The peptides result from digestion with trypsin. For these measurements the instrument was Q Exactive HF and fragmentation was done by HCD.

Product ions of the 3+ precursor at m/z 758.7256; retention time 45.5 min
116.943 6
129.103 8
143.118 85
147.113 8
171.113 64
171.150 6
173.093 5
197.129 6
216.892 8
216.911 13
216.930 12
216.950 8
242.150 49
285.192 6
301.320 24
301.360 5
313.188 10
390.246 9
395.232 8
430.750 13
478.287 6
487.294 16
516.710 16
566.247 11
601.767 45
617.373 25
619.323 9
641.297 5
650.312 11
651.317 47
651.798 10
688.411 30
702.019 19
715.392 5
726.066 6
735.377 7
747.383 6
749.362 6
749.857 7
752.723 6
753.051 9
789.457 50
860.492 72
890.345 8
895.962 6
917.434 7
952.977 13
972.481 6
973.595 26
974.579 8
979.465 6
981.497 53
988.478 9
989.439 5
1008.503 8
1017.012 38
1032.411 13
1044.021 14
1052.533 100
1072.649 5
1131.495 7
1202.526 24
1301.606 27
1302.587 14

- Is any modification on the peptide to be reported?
  No, none to report.

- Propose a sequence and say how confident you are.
  AVAAGNSCRQEDVIATANLSRK (99%)

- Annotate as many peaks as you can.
  129.103 [y(1)-H2O], 143.118 [a(2)], 147.113 [y(1)], 171.113 [b(2)], 173.093 [int. AT], 242.150 [b(3)], 285.192 [a(4)], 313.188 [b(4)], 390.246 [y(3)], 395.232 [y(7)++], 430.750 [y(8)++], 478.287 [y(9)-H2O++], 487.294 [y(9)++], 601.767 [b(12)++], 617.373 [y(5)], 688.411 [y(6)], 702.019 [y(20)+++], 752.723 [precursor-H2O+++], 753.051 [precursor-NH3+++], 789.457 [y(7)], 860.492 [y(8)], 895.962 [y(16)++], 952.977 [y(17)++], 972.481 [y(18)-H2O++], 981.497 [y(18)++], 1008.503 [y(19)-NH3++], 1017.012 [y(19)++], 1044.021 [y(20)-NH3++], 1052.533 [y(20)++], 1072.649 [y(10)], 1202.526 [b(12)]